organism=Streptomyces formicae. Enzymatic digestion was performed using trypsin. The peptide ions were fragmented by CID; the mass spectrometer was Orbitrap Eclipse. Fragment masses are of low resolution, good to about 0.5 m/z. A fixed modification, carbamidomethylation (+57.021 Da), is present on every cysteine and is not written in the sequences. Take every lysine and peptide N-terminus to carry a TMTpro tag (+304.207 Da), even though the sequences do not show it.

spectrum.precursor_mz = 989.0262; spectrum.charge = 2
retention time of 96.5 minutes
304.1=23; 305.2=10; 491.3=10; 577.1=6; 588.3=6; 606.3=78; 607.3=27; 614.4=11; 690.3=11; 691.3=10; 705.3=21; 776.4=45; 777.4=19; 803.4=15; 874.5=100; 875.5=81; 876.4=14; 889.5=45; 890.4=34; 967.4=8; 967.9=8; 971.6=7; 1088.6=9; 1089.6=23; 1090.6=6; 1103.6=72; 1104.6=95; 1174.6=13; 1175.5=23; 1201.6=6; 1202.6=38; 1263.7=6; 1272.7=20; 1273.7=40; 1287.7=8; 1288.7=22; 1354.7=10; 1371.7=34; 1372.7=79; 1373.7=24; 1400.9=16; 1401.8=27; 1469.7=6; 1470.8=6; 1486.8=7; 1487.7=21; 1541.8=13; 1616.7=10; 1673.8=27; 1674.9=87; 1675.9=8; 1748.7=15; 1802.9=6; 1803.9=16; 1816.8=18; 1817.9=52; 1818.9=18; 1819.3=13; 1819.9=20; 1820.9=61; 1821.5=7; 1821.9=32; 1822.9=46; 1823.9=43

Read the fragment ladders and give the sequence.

The precursor m/z of 989.0262 at charge 2+ translates to a neutral mass of 1976.038 Da.

The y-ion series, read from the C-terminus, with a start of 19.018 (water plus a proton):
y2 304.1: +285.1 = a gap that may be E + R, or V + W (this step gives no order)
y ion 577.1: +273.0 = a gap that may be C(+57.02) + L/I, or S + W (this step gives no order)
y ion 690.3: +113.2 = L/I
y ion 803.4: +113.1 = L/I
y ion 874.5: +71.1 = A
y ion 1088.6: +214.1 = a gap that may be D + V, or L/I + T (this step gives no order)
y ion 1201.6: +113.0 = L/I
y ion 1272.7: +71.1 = A
y ion 1371.7: +99.0 = V
y ion 1486.8: +115.1 = D
Spacing between the final y ion and MH+: 490.2 = a gap that may be W, or A + D, or E + G, or S + V, after taking off the terminal +304.21 (this step gives no order)

b ions read from the N-terminal end; the starting point is a proton (1.007):
b ion 491.3: +490.3 = a gap that may be W, or A + D, or E + G, or S + V, after taking off the terminal +304.21 (this step gives no order)
b ion 606.3: +115.0 = D
b ion 705.3: +99.0 = V
b ion 776.4: +71.1 = A
b ion 889.5: +113.1 = L/I
b ion 1103.6: +214.1 = a gap that may be D + V, or L/I + T (this step gives no order)
b ion 1174.6: +71.0 = A
b ion 1287.7: +113.1 = L/I
b ion 1400.9: +113.2 = L/I
b ion 1487.7: +86.8 = S
b ion 1673.8: +186.1 = a gap that may be W, or A + D, or E + G, or S + V (this step gives no order)
b ion 1802.9: +129.1 = E
Remaining mass between the last b ion and MH+ - H2O: 156.1 = R

Combined: <490.3>DVAL<214.1>ALLS<186.1>ER. These steps give only the mass of each gap. Leu and Ile weigh the same, so both are written L.

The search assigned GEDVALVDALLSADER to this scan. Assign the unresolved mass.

- (tmtpro)-GE: calculated 490.271, observed 490.3
- VD: calculated 214.095, observed 214.1
- AD: calculated 186.064, observed 186.1
Peptide mass: 1976.039 Da (calculated).

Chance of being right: 0.99
Fragment annotation: {"304.1": "y2", "491.3": "b2", "577.1": "y5", "588.3": "b3-H2O", "606.3": "b3", "607.3": "b3 iso1", "690.3": "y6", "705.3": "b4", "776.4": "b5", "777.4": "b5 iso1", "803.4": "y7", "874.5": "y8", "889.5": "b6", "1088.6": "y10", "1103.6": "b8", "1174.6": "b9", "1201.6": "y11", "1272.7": "y12", "1287.7": "b10", "1354.7": "y13-NH3", "1371.7": "y13", "1400.9": "b11", "1486.8": "y14", "1487.7": "b12", "1673.8": "b14", "1802.9": "b15"}